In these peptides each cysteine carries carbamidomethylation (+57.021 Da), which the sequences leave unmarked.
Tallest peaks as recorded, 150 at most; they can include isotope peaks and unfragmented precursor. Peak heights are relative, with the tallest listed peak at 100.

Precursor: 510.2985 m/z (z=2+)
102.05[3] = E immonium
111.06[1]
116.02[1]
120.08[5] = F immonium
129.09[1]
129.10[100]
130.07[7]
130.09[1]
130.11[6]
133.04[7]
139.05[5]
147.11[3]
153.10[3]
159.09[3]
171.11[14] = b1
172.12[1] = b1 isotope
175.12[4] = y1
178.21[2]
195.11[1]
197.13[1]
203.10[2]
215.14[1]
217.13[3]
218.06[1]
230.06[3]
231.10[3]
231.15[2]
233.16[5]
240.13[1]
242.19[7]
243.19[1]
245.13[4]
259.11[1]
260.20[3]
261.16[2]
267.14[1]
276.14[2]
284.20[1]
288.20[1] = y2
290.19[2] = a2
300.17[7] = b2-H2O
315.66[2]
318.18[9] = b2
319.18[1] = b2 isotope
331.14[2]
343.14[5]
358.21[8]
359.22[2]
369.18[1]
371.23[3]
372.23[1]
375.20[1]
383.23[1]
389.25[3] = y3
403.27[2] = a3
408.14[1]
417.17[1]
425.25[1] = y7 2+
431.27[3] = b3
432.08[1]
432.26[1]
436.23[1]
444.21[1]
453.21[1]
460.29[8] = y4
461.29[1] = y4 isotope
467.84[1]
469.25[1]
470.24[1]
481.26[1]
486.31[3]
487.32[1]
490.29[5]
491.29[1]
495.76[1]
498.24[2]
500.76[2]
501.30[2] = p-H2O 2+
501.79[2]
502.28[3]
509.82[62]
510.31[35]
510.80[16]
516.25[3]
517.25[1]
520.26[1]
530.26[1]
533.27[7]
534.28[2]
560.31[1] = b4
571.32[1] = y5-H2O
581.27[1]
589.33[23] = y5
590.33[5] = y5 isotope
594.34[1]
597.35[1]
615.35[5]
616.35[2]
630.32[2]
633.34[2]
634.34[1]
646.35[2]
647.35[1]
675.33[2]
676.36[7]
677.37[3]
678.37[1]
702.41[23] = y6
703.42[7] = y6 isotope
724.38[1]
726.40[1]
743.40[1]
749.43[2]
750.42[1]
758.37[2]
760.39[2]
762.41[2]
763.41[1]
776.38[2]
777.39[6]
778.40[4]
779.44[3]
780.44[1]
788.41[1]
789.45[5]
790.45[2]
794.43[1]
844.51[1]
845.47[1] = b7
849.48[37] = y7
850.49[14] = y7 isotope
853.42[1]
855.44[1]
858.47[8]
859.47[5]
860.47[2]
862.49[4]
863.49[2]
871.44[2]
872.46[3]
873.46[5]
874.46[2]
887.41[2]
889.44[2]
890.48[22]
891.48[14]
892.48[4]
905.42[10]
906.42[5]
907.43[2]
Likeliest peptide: (ac)-KFLEATLR
Chance of being right: 0.90
PTMs: acetylation on the N-terminus | Molecular formula: C47H78N12O13 | Calculated mass: 1018.5811 Da | Precursor mass error: +1.3 ppm | Cleavages seen: 7 of 7

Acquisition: Recorded for this sample: run type: standard; material: synthetic tryptic peptide pool. Mass spectrometer Orbitrap Fusion ETD, fragmentation HCD. Sample: chemically synthesised peptides.